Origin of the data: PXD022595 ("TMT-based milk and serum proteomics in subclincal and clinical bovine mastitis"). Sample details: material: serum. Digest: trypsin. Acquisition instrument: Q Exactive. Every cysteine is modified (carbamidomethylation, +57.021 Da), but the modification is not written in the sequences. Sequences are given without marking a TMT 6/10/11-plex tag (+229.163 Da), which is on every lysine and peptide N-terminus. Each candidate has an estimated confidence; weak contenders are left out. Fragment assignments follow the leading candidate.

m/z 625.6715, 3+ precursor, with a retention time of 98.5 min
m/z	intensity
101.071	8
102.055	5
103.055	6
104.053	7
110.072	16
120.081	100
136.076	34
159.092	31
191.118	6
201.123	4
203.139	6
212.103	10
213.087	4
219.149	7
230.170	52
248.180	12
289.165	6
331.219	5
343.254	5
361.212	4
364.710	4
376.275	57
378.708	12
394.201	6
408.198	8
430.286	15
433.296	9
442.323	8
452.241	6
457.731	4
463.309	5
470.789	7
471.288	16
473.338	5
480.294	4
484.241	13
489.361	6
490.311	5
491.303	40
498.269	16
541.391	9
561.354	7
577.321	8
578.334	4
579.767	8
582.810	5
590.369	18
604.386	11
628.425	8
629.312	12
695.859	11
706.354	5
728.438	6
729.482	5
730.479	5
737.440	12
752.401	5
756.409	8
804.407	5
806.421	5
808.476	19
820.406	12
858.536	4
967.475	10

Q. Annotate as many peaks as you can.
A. y(1)+ 376.28, y(2)+ 491.30, y(3)+ 604.39, b(1)+ 361.21, b(2)+ 498.27, b(3)+ 629.31, b(4)++ 408.20, b(5)++ 457.73, b(7)++ 579.77, imm. E 102.06, imm. M 104.05, imm. H 110.07, imm. W 159.09, intact tag 230.17

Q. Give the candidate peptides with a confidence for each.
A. MHMWVEDILDK (95%)
Probable second peptide in the scan: TVM(ox)ENFVAFVDK (3+), giving b(2)+ 430.29, b(3)+ 577.32, y(3)+ 590.37, y(4)+ 737.44, y(5)+ 808.48, b(5)+ 820.41, b(6)+ 967.48